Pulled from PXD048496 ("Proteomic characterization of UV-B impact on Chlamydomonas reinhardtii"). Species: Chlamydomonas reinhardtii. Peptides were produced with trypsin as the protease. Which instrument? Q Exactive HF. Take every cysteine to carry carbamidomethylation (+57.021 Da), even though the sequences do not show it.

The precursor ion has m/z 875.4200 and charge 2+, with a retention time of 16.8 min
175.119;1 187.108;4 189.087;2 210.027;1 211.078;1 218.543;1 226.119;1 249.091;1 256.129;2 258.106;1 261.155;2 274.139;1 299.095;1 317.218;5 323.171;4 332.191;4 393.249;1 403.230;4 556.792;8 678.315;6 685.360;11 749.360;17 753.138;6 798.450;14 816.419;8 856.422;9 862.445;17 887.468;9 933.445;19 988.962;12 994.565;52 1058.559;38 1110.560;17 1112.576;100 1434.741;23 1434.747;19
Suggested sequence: SVSTSDDPVLAQM[Oxidation]AAGGK
Conf.: high
Could also be: nothing close
Mass error: +0.2 ppm; Matched intensity: 41%; Bond coverage: 9 of 17; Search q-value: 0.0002; Source protein: Eukaryotic translation initiation factor 3 subunit 7 (CHLRE_05g242300v5, A0A2K3DSI2); Location: 215-232; Species: Chlamydomonas reinhardtii; Measured neutral mass: 1748.825 Da; Stretches of unproven order: S1-V2, T4-D7, P8-V9, Q12-M13, G16-K18
Annotation:
- 187.108: b_2
- 256.129: b_3-H2O
- 261.155: y_3
- 274.139: b_3
- 332.191: y_4
- 403.230: y_5
- 678.315: y_7
- 685.360: y_8-CH4SO
- 749.360: y_8
- 798.450: y_9-CH4SO
- 862.445: y_9
- 994.565: y_11-CH4SO
- 1058.559: y_11